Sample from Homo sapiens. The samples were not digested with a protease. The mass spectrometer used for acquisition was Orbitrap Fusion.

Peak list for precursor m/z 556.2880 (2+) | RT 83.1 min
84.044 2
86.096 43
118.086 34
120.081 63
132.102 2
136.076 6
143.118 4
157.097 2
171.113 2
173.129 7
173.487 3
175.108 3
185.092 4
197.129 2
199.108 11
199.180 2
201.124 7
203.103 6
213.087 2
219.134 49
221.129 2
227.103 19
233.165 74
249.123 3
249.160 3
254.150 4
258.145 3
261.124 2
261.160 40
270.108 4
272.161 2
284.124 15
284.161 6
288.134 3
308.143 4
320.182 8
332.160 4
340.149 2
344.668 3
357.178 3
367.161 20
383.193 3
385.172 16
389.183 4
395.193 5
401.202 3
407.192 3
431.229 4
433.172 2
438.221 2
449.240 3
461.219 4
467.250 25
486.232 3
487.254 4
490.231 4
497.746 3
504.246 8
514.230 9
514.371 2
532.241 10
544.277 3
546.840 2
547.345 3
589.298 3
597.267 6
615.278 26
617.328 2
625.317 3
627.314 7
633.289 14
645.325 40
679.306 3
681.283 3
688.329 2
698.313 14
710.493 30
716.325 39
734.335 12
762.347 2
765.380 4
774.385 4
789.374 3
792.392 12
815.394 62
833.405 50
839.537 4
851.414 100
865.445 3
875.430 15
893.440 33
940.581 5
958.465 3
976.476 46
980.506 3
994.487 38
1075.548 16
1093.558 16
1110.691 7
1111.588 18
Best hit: FIPEGTFTTV
Match probability: 0.99
Modifications: none; Calculated mass: 1110.5597 Da; Error: +1.5 ppm; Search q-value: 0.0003; Residues the ladder does not order: F1-I2, P3-E4
Peak annotations: 84.044 imm(E-H2O), 86.096 imm(L/I), 118.086 y1, 120.081 imm(F), 175.108 int. TT-CO, 185.092 int. TT-H2O, 199.108 int. PE-CO, 201.124 y2-H2O, 203.103 int. TT, 219.134 y2, 221.129 int. TF-CO, 227.103 int. PE, 233.165 a2, 249.123 int. TF, 261.160 b2, 284.124 int. PEG, 320.182 y3, 385.172 int. PEGT, 407.192 int. GTFT, 449.240 y4-H2O, 467.250 y4, 487.254 b4, 532.241 int. PEGTF, 544.277 b5, 617.328 a6, 625.317 y6, 627.314 b6-H2O, 633.289 int. PEGTFT, 645.325 b6, 774.385 b7-H2O, 792.392 b7, 833.405 y8-H2O, 851.414 y8, 865.445 a8, 875.430 b8-H2O, 893.440 b8, 976.476 b9-H2O, 994.487 b9
Probably mixed in: GLTEPVLIRL (2+), giving 132.102 y1, 171.113 b2, 272.161 b3, 401.202 b4, 514.371 y4, 710.493 y6, 839.537 y7, 940.581 y8